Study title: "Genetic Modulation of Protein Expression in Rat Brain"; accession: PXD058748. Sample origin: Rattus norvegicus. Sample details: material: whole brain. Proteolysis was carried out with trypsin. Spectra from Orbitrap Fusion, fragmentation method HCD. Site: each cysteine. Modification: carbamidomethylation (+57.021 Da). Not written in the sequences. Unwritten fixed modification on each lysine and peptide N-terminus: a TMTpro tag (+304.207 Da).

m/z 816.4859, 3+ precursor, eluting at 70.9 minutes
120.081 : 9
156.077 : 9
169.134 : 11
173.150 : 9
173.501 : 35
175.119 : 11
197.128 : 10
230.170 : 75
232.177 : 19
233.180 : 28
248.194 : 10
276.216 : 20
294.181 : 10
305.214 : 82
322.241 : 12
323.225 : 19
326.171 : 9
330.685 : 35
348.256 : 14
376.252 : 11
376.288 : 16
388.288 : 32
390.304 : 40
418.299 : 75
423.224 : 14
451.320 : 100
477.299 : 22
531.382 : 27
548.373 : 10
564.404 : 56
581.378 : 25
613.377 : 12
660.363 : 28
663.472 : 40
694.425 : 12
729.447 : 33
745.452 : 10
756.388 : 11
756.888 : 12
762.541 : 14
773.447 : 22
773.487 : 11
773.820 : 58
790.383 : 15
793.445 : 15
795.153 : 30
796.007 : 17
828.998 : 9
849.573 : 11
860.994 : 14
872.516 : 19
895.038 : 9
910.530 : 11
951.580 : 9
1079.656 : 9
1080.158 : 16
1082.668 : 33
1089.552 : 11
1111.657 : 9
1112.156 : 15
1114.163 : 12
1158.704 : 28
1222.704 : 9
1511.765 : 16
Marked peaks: 451.32 is y(1) +K, 564.40 is y(2) +L, 663.47 is y(3) +V, 762.54 is y(4) +V, 849.57 is y(5) +S, 1222.70 is y(8) +PEM[Oxidation], 418.30 is b(1) +I, 531.38 is b(2) +L, 793.45 is b(4) +M[Oxidation]D, 613.38 is b(5)++ +K, 1158.70 is y(8)-CH4SO, 729.45 is b(4)-CH4SO, 390.30 is a(1), 795.15 is parent-CH4SO+++, 305.21 is intact tag
Match: ILM[Oxidation]DKPEM[Oxidation]SVVLK (very high, 99%)
PTMs: oxidation on M3 and oxidation on M8
Elemental formula: C91[13C]21H194N18[15N]6O30S2
Precursor mass error: -0.1 ppm
Intensity explained: 40%
Measured neutral mass: 2446.436 Da
Order taken from the database: M3-D4, P6-M8